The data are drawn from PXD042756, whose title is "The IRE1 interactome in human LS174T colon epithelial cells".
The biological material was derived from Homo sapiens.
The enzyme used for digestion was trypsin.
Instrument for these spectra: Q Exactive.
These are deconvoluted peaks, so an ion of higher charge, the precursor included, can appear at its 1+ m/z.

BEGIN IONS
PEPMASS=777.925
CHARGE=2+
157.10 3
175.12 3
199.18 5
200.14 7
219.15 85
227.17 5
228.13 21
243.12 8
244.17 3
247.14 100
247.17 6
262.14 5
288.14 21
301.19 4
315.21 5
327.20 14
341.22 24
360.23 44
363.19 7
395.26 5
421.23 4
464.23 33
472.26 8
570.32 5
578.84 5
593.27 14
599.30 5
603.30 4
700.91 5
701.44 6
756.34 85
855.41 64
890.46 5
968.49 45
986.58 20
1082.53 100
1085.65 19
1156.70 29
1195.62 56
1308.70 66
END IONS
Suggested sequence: FVLLNLVYETTDK (almost certain, 99%)
Calculated mass: 1553.8341 Da | Explained intensity: 82% | Bond coverage: 10 of 12 | Protein's organism: Homo sapiens | Stretches of unproven order: F1-V2, D12-K13
Interpreted peaks: 199.18 internal-LL-CO, 200.14 internal-LN-CO, 219.15 a2, 227.17 internal-LL, 228.13 internal-LN, 247.14 b2, 262.14 y2, 327.20 internal-NLV, 341.22 internal-LLN, 360.23 b3, 363.19 y3, 464.23 y4, 570.32 b5-NH3, 593.27 y5, 756.34 y6, 855.41 y7, 968.49 y8, 1082.53 y9, 1195.62 y10, 1308.70 y11